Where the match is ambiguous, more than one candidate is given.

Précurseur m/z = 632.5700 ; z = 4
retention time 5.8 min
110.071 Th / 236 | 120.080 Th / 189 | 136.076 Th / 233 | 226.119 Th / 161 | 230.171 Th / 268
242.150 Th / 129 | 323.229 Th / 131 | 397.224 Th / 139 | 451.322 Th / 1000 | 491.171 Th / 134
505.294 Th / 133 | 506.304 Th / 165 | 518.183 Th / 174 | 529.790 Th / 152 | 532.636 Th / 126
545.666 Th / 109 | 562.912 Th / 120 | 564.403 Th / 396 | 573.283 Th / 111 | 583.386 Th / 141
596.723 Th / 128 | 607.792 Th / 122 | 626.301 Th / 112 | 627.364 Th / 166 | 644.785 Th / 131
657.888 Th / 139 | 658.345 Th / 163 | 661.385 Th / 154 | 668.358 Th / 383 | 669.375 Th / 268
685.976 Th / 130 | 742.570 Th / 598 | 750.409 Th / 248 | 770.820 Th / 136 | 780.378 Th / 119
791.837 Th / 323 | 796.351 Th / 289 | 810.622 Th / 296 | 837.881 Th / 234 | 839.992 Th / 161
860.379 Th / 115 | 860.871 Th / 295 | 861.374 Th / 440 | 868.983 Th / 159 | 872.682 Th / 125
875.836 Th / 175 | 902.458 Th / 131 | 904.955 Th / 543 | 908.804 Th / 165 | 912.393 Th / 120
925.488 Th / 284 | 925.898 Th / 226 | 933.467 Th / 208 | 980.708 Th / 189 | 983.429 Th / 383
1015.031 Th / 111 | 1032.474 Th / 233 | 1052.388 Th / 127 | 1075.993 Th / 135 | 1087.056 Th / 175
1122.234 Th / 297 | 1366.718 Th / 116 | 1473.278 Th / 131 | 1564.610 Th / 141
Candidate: (tmtpro)-EAYDSDNPQHEEMLLK(tmtpro)
Confidence: 90%
Chemical formula: C97[13C]14H173N23[15N]4O37S | Monoisotopic mass: 2526.2557 Da | Bonds covered: 6 of 15 | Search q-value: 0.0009 | Protein match: ELMO domain-containing protein 1 (ELMOD1, Q8N336) | Protein positions: 125-140 | Observed mass: 2526.251 Da | Order not fixed by the main ion series: E1-A2, D4-E12
Interpreted peaks:
y1: 451.322
y2: 564.403
b2: 505.294
b3: 668.358
b12++: 860.379
b13++: 925.898
immonium H: 110.071
immonium Y: 136.076

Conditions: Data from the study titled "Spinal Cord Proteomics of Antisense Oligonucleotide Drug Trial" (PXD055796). Sample species: Homo sapiens. Sample details: run type: fraction series; material: spinal cord tissue; extract: high-pH reversed-phase peptide fraction; fraction: 43. Enzyme: trypsin. The instrument in this experiment was Orbitrap Astral; ions were fragmented by HCD.